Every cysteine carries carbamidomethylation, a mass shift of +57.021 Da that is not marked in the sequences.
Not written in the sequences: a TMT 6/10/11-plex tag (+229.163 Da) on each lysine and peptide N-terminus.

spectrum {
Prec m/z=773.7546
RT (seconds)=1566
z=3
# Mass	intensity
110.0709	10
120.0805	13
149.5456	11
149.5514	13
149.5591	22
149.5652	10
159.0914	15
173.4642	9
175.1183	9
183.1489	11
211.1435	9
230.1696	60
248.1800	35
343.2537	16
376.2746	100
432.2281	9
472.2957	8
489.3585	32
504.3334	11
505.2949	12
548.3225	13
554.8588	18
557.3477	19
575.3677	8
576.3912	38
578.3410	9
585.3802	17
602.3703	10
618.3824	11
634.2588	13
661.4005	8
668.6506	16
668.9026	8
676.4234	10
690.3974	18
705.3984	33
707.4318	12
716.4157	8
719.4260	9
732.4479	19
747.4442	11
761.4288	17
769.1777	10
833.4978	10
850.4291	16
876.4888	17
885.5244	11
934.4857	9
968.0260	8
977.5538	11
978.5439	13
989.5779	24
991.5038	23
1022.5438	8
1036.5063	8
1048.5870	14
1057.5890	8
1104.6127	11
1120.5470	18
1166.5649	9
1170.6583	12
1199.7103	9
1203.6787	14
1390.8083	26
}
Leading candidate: SLATNM[Oxidation]AGEPLIEEEIK - firm, 98%
Modified residues: oxidation on M6 | Elemental formula: C95[13C]8H173N21[15N]2O34S | Measured neutral mass: 2318.242 Da | Order not fixed by the main ion series: S1-T4, M6-A7, P10-L11
Ions assigned: 376.27: y1+ +K; 489.36: y2+ +I; 747.44: y4+ +EE; 876.49: y5+ +E; 989.58: y6+ +I; 1199.71: y8+ +PL; 602.37: b4+; 716.42: b5+ +N; 934.49: b7+ +M[Oxidation]A; 991.50: b8+ +G; 1120.55: b9+ +E; 850.43: y13-H2O++; 230.17: tag ion

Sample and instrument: The sample was obtained from Thermochaetoides thermophila. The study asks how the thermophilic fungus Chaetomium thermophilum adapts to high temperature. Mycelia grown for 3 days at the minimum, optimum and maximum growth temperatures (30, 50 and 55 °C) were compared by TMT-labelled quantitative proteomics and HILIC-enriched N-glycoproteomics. The enzyme used for digestion was trypsin. The instrument was Q Exactive Plus, and the fragmentation method was HCD.